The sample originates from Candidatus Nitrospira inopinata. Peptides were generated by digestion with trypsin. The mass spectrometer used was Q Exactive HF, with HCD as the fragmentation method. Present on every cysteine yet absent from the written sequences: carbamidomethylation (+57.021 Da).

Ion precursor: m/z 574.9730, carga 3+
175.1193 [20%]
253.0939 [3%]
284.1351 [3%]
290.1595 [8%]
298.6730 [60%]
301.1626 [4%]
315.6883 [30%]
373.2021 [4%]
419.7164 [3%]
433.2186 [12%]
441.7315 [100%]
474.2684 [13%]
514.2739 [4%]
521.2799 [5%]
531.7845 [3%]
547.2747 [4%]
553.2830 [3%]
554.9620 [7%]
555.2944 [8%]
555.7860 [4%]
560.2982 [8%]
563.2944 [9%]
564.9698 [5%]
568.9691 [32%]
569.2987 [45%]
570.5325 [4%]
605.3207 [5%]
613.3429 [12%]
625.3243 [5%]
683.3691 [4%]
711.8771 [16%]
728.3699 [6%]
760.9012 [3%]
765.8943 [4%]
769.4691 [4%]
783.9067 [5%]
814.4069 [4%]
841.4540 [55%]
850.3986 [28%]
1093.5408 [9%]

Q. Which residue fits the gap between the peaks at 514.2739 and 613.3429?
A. The observed gap, 99.0690, agrees with the residue mass of valine (V), 99.0684.

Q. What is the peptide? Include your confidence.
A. SGRGGVVIDHDRPTTR, probability 99%

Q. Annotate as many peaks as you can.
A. 441.7315: y7++; 841.4540: b9+; 569.2987: precursor-NH3+++; 568.9691: precursor-H2O+++; 315.6883: y5++; 175.1193: y1+; 711.8771: y13++; 474.2684: y4+; 433.2186: y7-NH3++; 613.3429: b7+; 1093.5408: b11+; 728.3699: y6-NH3+; 625.3243: b12++; 605.3207: y10++; 683.3691: y12++; 765.8943: b15-H2O++; 301.1626: b3+; 514.2739: b6+; 547.2747: b11++; 373.2021: y6++; 555.7860: y9++; 284.1351: b3-NH3+; 253.0939: internal DH

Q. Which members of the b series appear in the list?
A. b3, b6, b7, b9, b11 and b12.

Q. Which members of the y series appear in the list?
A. y1, y4, y5, y6, y7, y9, y10, y12 and y13.

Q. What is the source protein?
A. D-beta-D-heptose 7-phosphate kinase, domain I of bifunctional protein HldE (rfaEa, A0A0S4KTQ1), residues 125 to 140.

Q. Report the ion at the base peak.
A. The peak at m/z 441.7315 belongs to y7++, i.e. the last 7 residues (HDRPTTR), charge 2+.